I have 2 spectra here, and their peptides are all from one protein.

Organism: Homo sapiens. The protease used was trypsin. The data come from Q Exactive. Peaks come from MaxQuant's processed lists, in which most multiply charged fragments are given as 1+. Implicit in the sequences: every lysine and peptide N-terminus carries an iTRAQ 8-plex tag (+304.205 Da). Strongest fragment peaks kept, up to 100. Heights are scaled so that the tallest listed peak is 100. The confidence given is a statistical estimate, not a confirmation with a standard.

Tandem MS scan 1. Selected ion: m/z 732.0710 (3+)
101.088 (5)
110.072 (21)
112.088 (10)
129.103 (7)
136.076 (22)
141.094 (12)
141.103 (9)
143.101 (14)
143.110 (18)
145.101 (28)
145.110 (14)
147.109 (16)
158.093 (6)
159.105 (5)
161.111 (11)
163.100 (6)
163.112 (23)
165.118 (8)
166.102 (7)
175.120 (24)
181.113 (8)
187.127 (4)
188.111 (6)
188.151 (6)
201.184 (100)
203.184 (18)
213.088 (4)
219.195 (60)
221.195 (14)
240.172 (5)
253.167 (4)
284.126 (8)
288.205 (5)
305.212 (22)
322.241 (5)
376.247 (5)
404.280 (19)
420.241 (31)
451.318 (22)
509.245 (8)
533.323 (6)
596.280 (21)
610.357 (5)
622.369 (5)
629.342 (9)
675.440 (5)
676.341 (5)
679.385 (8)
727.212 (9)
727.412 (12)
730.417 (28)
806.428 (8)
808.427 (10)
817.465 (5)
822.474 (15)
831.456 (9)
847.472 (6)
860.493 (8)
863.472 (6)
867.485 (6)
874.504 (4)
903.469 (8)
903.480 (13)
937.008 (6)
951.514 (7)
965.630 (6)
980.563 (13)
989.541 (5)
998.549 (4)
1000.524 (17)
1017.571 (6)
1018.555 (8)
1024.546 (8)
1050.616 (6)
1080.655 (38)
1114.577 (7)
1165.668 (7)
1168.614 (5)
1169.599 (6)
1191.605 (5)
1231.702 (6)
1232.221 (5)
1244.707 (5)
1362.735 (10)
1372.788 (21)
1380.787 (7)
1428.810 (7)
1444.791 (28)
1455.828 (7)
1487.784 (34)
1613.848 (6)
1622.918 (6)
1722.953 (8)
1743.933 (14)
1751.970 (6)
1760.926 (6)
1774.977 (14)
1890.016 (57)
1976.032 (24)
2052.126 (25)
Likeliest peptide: DLKDYEDQQK
ID confidence: 99%
Fragment annotation:
136.076,immonium Y
305.212,intact tag
420.241,b1
451.318,y1
533.323,b2
622.369,b5^2
808.427,b8^2
822.474,y4
831.456,y8^2
951.514,y5
965.630,b3
1080.655,b4
1114.577,y6
1487.784,b7
1743.933,b9
1774.977,y9

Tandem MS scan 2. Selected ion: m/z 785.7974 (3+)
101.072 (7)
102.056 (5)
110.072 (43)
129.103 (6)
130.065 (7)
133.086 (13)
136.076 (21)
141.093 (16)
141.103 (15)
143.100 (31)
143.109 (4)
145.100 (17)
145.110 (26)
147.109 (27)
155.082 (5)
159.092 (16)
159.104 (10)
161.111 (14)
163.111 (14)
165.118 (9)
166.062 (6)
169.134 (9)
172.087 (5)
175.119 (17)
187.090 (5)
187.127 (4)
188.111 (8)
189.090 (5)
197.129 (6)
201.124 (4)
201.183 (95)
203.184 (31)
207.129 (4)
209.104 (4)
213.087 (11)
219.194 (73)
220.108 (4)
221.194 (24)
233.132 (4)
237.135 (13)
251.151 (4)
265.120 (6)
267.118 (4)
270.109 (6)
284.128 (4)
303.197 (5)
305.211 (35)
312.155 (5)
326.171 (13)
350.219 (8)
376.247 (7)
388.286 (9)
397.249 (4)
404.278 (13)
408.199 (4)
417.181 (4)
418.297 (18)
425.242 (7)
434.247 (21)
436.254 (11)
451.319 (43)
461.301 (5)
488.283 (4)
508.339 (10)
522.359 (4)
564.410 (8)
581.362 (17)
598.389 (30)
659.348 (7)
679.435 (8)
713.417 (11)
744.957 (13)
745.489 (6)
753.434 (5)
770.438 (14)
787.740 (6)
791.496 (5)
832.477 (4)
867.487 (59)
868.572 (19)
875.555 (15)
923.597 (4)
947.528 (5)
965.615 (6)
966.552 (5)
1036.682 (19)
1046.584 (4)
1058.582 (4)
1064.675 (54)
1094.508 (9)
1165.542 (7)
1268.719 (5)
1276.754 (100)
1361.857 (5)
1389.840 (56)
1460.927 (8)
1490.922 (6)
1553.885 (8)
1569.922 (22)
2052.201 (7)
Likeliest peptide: MKPVPDLVPGN[+0.9840]FK
ID confidence: 99%
Fragment annotation:
270.109,internal PGN[+0.9840]
305.211,intact tag
312.155,internal VPD
326.171,internal PDL
425.242,internal VPDL
434.247,y5^2
436.254,b1
451.319,y1
581.362,b5^2
598.389,y2
713.417,y3
744.957,b8^2
770.438,y4
867.487,y5
965.615,b3
966.552,y6
1036.682,a4
1064.675,b4
1276.754,b6
1389.840,b7

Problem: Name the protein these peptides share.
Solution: Fibrinogen alpha chain (FGA, P02671).

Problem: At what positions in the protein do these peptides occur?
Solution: DLKDYEDQQK (193-202), MKPVPDLVPGNFK (226-238).

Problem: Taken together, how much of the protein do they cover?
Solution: 23 of 866 residues; coverage 3%.